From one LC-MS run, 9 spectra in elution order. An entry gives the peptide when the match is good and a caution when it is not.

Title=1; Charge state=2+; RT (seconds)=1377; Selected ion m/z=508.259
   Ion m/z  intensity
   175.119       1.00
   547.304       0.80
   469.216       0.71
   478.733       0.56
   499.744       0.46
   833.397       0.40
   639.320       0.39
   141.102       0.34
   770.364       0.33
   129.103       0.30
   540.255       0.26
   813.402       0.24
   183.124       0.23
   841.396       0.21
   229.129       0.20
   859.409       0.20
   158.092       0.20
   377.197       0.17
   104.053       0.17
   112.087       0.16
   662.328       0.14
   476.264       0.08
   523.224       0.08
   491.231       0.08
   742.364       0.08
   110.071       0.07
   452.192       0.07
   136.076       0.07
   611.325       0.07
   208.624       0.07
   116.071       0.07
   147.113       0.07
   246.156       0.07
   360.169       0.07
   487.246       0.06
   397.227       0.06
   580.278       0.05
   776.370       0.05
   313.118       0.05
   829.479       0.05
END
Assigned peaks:
175.119,y1
246.156,y2
377.197,y3
476.264,y4
547.304,y5
662.328,y6
776.370,y7
833.397,y8
183.124,b1
469.216,b4
540.255,b5
639.320,b6
770.364,b7
841.396,b8
158.092,y1-NH3
229.129,y2-NH3
360.169,y3-NH3
452.192,b4-NH3
523.224,b5-NH3
611.325,a6
742.364,a7
813.402,a8
499.744,prec-NH3++
104.053,imm. M
112.087,imm. R-NH3
Best match: [+26.0157]-RGNDAVMAR
ID confidence: good
Calculated monoisotopic mass: 1014.5029 Da; Observed mass: 1014.503 Da

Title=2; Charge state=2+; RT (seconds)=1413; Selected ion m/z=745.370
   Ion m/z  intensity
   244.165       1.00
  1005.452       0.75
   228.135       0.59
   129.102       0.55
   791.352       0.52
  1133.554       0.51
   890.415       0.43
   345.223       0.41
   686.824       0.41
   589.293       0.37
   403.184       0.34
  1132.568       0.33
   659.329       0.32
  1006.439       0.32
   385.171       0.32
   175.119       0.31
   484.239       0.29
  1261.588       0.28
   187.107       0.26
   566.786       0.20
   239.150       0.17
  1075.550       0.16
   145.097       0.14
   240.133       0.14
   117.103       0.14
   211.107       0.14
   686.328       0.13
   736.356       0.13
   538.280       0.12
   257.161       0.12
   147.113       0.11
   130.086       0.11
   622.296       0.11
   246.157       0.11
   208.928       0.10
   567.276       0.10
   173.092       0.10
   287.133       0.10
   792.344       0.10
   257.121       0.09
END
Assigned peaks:
175.119,y1
246.157,y2
345.223,y3
589.293,y5
791.352,y7
890.415,y8
1005.452,y9
1133.554,y10
567.276,y10++
1261.588,y11
228.135,b2
622.296,b11++
686.328,y12-H2O++
686.824,y12-NH3++
211.107,b2-NH3
736.356,prec-NH3++
187.107,internal VS
257.161,internal QK
Best match: VQQKDVSDEDVAR selected as M+1
ID confidence: firm
Calculated monoisotopic mass: 1487.7216 Da; Observed mass: 1488.725 Da (M+1 peak)

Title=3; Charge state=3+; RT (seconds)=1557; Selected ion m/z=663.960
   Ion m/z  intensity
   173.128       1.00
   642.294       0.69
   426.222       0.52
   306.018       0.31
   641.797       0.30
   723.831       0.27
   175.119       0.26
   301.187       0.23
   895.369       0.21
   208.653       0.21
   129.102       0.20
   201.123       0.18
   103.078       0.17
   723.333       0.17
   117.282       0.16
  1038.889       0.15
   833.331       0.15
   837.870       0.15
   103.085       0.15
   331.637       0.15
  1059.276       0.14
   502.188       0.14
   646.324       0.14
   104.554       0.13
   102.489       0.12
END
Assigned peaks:
175.119,y1
426.222,y3
641.797,y11++
723.333,y12++
837.870,y14++
895.369,y15++
201.123,b2
173.128,a2
723.831,y12++ M+1
Best match: SLDNN[+0.9840]YSTPNERGDHNR
ID confidence: tentative
Lower-ranked matches: SLDN[+0.9840]NYSTPNERGDHNR (tentative)
Observed mass: 1988.858 Da

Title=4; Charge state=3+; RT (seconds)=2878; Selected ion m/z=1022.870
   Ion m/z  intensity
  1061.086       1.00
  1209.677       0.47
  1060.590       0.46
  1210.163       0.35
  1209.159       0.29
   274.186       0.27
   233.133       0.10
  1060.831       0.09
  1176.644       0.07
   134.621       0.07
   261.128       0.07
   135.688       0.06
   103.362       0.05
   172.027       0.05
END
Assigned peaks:
274.186,y2
1060.590,y21++
1209.159,y24++
261.128,b2
233.133,a2
1061.086,y21++ M+1
Best match: M[+15.9949]ISNADPSIPPPPRAPAPAPPGTVTQVDVR selected as M+2
ID confidence: tentative
Lower-ranked matches: M[+15.9949]ISN[+0.9840]ADPSIPPPPRAPAPAPPGTVTQVDVR selected as M+1 (speculative)
Observed mass: 3065.588 Da (M+2 peak)

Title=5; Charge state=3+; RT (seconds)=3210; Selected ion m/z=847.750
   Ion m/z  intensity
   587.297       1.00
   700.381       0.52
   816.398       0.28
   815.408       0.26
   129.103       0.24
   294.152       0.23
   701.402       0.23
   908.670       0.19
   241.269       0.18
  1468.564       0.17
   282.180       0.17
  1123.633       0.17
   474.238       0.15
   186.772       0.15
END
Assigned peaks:
587.297,y5
294.152,y5++
700.381,y6
815.408,y7
474.238,internal IC[+57.0215]VT
Best match: TKFIC[+57.0215]VTPTTC[+57.0215]SNTIDLPMSPR selected as M+2
ID confidence: tentative
Lower-ranked matches: TKFIC[+57.0215]VTPTTC[+57.0215]SN[+0.9840]TIDLPMSPR selected as M+1 (speculative)
Observed mass: 2540.228 Da (M+2 peak)

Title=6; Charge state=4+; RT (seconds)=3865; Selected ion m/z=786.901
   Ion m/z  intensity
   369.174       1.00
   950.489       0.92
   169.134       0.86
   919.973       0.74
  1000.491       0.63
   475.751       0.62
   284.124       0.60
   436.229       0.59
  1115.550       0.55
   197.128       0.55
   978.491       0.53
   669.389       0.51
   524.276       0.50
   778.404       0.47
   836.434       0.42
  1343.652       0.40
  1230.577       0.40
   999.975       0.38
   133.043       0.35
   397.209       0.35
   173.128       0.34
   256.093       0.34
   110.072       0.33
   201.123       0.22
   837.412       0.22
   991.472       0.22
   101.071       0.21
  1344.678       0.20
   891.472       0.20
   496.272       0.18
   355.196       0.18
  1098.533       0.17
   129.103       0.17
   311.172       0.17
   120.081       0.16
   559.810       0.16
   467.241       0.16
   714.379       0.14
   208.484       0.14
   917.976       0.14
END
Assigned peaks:
436.229,y3
891.472,y7
978.491,y8
1115.550,y9
1230.577,y10
1343.652,y11
778.404,y13++
919.973,y16++
999.975,y17++
197.128,b2
369.174,b4
836.434,b8
950.489,b9
475.751,b9++
524.276,b10++
1098.533,y9-NH3
991.472,y17-NH3++
467.241,b9-NH3++
169.134,a2
173.128,internal SI-CO
201.123,internal SI
284.124,internal PAD
311.172,internal NPV
355.196,internal PEK
397.209,internal PADL
496.272,internal PADLV
101.071,imm. Q
110.072,imm. H
120.081,imm. F
133.043,imm. C(cam)
Best match: [+26.0157]-LGGDPEKINPVC[+57.0215]PADLVIDHSIQVDFNR
ID confidence: speculative
Observed mass: 3143.575 Da

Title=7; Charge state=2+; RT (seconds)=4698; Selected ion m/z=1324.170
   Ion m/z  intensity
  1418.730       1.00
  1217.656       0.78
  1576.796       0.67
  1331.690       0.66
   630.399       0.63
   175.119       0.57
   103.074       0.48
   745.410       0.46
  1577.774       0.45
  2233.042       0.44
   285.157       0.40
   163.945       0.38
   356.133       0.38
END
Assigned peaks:
175.119,y1
630.399,y5
1217.656,y10
1331.690,y11
1418.730,y12
1576.796,y14
285.157,b3
Best match: VANPFWNQLSASNPFLDDITQLR selected as M+1
ID confidence: fair
Lower-ranked matches: VANPFWN[+0.9840]QLSASNPFLDDITQLR (speculative)
Observed mass: 2646.325 Da (M+1 peak)

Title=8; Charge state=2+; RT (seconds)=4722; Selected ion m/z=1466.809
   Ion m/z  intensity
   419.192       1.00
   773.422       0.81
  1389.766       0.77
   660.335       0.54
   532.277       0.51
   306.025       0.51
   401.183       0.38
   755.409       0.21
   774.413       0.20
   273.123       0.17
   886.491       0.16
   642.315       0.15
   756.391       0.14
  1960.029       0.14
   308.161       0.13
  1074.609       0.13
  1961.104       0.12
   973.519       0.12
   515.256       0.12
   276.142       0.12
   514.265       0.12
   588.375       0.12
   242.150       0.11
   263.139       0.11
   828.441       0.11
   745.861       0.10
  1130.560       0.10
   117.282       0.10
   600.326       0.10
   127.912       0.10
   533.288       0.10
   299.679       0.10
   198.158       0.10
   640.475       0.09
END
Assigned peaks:
588.375,y5
1074.609,y10
1389.766,y13
419.192,b3
532.277,b4
660.335,b5
773.422,b6
886.491,b7
973.519,b8
273.123,b2-H2O
401.183,b3-H2O
514.265,b4-H2O
515.256,b4-NH3
642.315,b5-H2O
755.409,b6-H2O
756.391,b6-NH3
263.139,a2
242.150,internal QL
Best match: [+42.0106]-TFQLQLLSPSSSIVPAFNTGTITQVIK
ID confidence: tentative
Observed mass: 2931.603 Da

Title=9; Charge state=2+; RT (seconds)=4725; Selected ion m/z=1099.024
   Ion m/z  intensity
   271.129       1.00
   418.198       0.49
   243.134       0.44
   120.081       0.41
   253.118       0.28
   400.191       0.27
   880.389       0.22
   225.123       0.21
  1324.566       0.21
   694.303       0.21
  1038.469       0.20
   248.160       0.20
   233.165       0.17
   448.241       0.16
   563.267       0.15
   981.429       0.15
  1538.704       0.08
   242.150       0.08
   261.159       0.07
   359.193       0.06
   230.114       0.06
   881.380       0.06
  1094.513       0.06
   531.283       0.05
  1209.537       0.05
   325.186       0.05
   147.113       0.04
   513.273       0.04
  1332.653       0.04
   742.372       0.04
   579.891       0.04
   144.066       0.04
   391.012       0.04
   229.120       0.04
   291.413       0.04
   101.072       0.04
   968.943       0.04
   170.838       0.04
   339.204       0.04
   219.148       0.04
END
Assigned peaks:
147.113,y1
248.160,y2
448.241,y4
563.267,y5
694.303,y6
880.389,y7
981.429,y8
1094.513,y9
1209.537,y10
1324.566,y11
1538.704,y13
271.129,b2
418.198,b3
531.283,b4
359.193,y3-H2O
253.118,b2-H2O
400.191,b3-H2O
513.273,b4-H2O
742.372,b6-H2O
144.066,a1
243.134,a2
229.120,internal LD
230.114,internal QT
233.165,internal FI-CO
242.150,internal IQ
261.159,internal FI
101.072,imm. Q
120.081,imm. F
Best match: [+42.0106]-EVFIQTLDDLTWMDAETK
ID confidence: good
Calculated monoisotopic mass: 2196.0297 Da; Observed mass: 2196.033 Da

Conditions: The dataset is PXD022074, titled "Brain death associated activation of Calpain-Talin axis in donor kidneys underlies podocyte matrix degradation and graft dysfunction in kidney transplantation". The sample originates from Homo sapiens. The sample: run type: fraction series; material: kidney cortex biopsy, pooled; fraction: gel slice 08. Proteolysis: trypsin. What were the spectra measured on? Q Exactive HF.